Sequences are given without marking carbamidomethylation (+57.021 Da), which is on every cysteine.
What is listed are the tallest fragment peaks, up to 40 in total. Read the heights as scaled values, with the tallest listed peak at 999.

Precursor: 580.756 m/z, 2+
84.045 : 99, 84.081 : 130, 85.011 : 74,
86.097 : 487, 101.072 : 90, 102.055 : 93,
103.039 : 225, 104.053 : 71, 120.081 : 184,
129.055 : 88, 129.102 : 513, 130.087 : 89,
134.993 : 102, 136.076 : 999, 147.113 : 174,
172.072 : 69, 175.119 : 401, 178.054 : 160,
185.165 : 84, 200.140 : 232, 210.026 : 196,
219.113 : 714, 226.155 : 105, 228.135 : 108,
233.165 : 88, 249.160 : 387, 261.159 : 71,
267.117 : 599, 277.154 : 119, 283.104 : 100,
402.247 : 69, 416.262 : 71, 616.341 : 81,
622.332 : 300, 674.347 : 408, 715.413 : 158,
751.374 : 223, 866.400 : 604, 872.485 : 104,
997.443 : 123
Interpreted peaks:
y1	175.119
y3	402.247
y5	622.332
y6	751.374
y7	866.400
y8	997.443
a2	267.117
internal-IN-CO	200.140
internal-IN	228.135
internal-YI-CO	249.160
internal-YI	277.154
Imm-E-H2O	84.045
Imm-L/I	86.097
Imm-E	102.055
Imm-M	104.053
Imm-Y	136.076
Best hit: YMDEGYINR (almost certain)
Mods: none | Chemical formula: C50H73N13O17S | Monoisotopic mass: 1159.4968 Da | Explained intensity: 55% | Bonds covered: 6 of 8 | Source protein: Mannan polymerase I complex VAN1 subunit (VAN1, P23642) | Position in protein: 279-287 | Organism: Saccharomyces cerevisiae | Measured neutral mass: 1159.497 Da

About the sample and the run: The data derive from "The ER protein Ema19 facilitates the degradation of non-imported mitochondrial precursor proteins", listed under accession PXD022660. Organisms in this study: Chlamydomonas reinhardtii and Saccharomyces cerevisiae. Sample details: material: cell lysate; medium: full medium with 2% glucose; extract: GFP-Trap co-immunoprecipitation, on-bead tryptic digest. Enzymatic digestion was performed using trypsin. Note that the instrument was Q Exactive HF. Note that fragments of known charge are reported as if singly charged.